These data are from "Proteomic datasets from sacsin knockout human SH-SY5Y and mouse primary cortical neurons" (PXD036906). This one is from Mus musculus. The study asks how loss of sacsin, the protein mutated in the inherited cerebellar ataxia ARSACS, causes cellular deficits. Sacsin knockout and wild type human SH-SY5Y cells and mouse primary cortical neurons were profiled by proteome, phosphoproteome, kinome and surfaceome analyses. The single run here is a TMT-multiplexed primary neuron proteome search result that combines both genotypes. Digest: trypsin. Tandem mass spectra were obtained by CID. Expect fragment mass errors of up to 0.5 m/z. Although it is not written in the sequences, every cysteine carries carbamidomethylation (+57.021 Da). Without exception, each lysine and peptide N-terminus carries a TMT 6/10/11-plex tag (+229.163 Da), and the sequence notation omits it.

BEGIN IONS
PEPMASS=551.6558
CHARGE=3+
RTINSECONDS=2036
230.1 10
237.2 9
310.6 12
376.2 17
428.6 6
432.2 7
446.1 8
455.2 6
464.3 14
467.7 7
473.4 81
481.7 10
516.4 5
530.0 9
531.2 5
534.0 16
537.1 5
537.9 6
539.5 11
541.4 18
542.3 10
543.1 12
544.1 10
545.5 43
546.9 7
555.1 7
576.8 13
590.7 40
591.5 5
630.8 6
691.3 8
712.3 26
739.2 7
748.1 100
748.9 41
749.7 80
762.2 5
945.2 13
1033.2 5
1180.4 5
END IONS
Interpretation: YARPSSAFAPK
ID confidence: confident
Monoisotopic mass: 1651.9452 Da | Backbone bonds with an ion: 7 of 10 | Neutral mass: 1651.946 Da
Interpreted peaks: 473.4 -> y2; 545.5 -> p-H2O^3; 590.7 -> b9^2; 376.2 -> y1; 464.3 -> b2; 310.6 -> b3^2; 481.7 -> b7^2; 237.2 -> y2^2; 691.3 -> y4; 446.1 -> b6^2 or b2-H2O; 555.1 -> b8^2; 455.2 -> y2-H2O; 762.2 -> y5; 1180.4 -> b9